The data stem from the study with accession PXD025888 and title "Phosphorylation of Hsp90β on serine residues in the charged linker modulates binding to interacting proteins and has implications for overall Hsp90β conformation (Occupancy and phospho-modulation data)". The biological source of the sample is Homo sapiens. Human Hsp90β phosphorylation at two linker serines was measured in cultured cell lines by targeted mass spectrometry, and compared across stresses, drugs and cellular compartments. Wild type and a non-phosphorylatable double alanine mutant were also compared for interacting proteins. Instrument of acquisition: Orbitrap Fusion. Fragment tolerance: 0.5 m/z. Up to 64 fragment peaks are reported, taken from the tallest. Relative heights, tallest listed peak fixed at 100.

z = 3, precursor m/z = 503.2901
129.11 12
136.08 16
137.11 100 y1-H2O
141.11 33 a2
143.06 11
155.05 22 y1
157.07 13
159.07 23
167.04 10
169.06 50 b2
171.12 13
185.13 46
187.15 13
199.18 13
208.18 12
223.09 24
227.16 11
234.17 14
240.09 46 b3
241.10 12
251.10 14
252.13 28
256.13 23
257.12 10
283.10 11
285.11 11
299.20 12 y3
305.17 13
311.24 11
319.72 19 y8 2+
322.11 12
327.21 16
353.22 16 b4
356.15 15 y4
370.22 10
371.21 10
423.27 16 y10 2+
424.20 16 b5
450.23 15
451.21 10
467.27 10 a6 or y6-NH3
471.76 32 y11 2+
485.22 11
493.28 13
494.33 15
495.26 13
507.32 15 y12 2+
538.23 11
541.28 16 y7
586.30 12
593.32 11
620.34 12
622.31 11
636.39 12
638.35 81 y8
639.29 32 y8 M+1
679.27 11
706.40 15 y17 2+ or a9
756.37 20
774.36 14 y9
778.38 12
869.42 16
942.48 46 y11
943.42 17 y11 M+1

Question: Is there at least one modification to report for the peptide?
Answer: Modified: yes (a heavy SILAC label on K10 and a heavy SILAC label on K18).

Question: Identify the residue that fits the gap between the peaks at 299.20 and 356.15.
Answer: Measured gap 56.95 versus residue mass 57.02: a match to glycine (G).

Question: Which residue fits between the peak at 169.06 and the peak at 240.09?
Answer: That is a gap of 71.03, so it matches alanine (A) (residue mass 71.04).

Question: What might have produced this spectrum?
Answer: PAALAAAPAK[Label:13C(6)15N(2)]PGGAGGSK[Label:13C(6)15N(2)]
Estimated confidence: 0.99

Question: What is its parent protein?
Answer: Cullin-4A (CUL4A, Q13619), residues 24 to 41.

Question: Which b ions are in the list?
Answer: b2, b3, b4 and b5.

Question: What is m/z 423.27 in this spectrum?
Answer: mz=423.27; ion=y10 2+; description=the last 10 residues (AKPGGAGGSK), charge 2+

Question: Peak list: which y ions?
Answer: y1, y3, y4, y7, y8, y9, y10, y11 and y12.